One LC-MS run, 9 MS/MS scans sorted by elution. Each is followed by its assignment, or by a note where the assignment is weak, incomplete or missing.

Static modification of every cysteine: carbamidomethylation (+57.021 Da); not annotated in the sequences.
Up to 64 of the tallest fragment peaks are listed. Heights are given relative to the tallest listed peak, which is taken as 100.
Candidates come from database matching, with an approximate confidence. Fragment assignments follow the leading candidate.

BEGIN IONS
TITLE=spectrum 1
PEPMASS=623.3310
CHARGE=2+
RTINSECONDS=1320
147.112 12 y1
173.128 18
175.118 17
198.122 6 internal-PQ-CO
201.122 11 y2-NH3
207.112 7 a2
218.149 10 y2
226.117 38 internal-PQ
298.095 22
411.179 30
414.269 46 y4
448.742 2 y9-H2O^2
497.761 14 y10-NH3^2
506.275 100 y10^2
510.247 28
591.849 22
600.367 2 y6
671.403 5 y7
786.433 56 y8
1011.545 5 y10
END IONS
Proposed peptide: YAPQDASVPVAK
Match confidence: 0.95
PTMs: none

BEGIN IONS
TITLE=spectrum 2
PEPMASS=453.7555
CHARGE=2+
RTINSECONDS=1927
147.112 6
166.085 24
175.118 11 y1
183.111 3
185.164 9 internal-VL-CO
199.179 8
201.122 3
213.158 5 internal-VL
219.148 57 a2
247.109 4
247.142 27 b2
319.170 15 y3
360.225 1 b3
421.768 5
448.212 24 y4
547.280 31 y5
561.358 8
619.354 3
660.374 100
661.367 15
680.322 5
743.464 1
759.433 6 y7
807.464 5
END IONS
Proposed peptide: FVLVEGSR
Match confidence: 0.95
PTMs: none

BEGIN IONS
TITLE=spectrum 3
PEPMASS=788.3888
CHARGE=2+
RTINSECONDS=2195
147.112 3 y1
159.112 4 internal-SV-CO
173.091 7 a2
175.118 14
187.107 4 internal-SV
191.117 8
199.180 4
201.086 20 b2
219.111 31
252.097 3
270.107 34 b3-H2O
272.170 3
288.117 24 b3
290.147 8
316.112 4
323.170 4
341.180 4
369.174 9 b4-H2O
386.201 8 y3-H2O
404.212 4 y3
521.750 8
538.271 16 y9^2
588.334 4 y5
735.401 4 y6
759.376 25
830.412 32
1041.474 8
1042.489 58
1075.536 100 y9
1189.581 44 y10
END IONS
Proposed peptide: EASVNPNEFAIQEK
Match confidence: 0.98
PTMs: none
Likely co-fragmented peptide: FAAEDPDAPENFPR, 2+, precursor 788.35. Ions: y1 175.118; b2 219.111; y2 272.170; b3 290.147; y6 759.376; y7 830.412; y9 1042.489

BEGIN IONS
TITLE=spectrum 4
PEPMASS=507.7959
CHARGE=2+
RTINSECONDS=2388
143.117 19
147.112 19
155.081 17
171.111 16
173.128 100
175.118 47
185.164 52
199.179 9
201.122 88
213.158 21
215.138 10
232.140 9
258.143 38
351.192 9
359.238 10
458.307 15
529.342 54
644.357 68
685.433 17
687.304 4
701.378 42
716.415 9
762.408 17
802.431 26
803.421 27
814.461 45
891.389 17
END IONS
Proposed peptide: unidentified

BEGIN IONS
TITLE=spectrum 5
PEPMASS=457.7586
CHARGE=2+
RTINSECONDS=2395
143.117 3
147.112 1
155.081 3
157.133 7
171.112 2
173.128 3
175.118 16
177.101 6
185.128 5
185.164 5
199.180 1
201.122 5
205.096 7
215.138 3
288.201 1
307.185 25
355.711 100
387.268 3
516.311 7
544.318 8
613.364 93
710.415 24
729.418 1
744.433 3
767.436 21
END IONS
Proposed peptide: no reliable match

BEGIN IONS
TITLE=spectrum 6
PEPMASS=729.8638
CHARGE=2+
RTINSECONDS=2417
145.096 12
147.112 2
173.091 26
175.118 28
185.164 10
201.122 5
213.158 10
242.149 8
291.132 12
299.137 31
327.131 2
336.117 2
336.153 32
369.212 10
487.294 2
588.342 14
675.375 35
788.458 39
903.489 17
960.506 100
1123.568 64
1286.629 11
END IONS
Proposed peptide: unassigned

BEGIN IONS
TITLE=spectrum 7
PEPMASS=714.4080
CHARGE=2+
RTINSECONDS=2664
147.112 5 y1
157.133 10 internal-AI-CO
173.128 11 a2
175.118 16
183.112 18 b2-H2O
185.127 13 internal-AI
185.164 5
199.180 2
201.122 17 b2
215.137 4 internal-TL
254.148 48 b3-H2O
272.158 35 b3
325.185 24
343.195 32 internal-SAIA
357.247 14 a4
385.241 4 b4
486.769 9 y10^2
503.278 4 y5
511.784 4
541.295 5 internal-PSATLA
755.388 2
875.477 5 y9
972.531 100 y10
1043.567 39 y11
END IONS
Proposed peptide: LSAIAPSATLAVDAK
Match confidence: 0.98
PTMs: none

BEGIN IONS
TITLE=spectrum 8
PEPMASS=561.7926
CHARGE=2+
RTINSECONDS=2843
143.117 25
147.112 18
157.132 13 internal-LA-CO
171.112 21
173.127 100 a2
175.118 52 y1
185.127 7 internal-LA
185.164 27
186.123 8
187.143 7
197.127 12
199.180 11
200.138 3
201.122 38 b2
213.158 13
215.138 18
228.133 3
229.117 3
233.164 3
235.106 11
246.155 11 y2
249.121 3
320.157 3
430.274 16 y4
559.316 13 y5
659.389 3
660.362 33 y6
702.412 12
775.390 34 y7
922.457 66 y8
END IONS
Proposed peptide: SLFDTELAAR
Match confidence: 0.50
Other possibilities: SLFDTEIAAR (0.50)
Leucine and isoleucine cannot be told apart here.

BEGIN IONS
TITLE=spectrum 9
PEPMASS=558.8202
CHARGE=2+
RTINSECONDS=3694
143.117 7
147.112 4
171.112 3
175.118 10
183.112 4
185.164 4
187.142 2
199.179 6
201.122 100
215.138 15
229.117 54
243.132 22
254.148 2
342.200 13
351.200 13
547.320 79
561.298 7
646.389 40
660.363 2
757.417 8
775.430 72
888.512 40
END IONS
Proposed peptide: no confident match

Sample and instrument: Sample details: organism: Homo sapiens; material: dental calculus (ancient). Digestion of the proteins employed trypsin. Measurements were performed with Q Exactive HF as the instrument.